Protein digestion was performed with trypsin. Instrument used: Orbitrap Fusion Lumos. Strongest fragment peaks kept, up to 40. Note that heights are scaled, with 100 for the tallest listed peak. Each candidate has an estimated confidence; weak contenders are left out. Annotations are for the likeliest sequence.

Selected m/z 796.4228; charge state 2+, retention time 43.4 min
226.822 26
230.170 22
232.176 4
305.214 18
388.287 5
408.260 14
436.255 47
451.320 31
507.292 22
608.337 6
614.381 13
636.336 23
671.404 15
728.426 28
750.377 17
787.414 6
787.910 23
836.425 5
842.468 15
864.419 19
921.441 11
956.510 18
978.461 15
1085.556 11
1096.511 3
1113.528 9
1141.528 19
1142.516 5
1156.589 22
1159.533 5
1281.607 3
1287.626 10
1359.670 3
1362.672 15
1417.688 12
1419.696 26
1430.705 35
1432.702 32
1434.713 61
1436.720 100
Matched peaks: 451.320 y1+ +K[+304.2071]; 614.381 y2+ +Y; 671.404 y3+ +G; 728.426 y4+ +G; 842.468 y5+ +N; 956.510 y6+ +N; 1085.556 y7+ +E; 1156.589 y8+ +A; 436.255 b1+ +[+304.2071]-M; 507.292 b2+ +A; 636.336 b3+ +E; 750.377 b4+ +N; 864.419 b5+ +N; 921.441 b6+ +G; 978.461 b7+ +G; 1141.528 b8+ +Y; 408.260 a1+; 608.337 a3+; 836.425 a5+; 1113.528 a8+; 787.414 precursor-H2O++; 787.910 precursor-NH3++; 305.214 tag ion
Peptide matches:
1. [+304.2071]-MAENNGGYK[+304.2071]: 0.99
Modified residues: a TMTpro tag on the N-terminus and a TMTpro tag on K9; Elemental formula: C56[13C]14H112N14[15N]4O21S; Calculated mass: 1590.8321 Da; Bonds covered: 8 of 8; Observed mass: 1590.831 Da; Order not fixed by the main ion series: none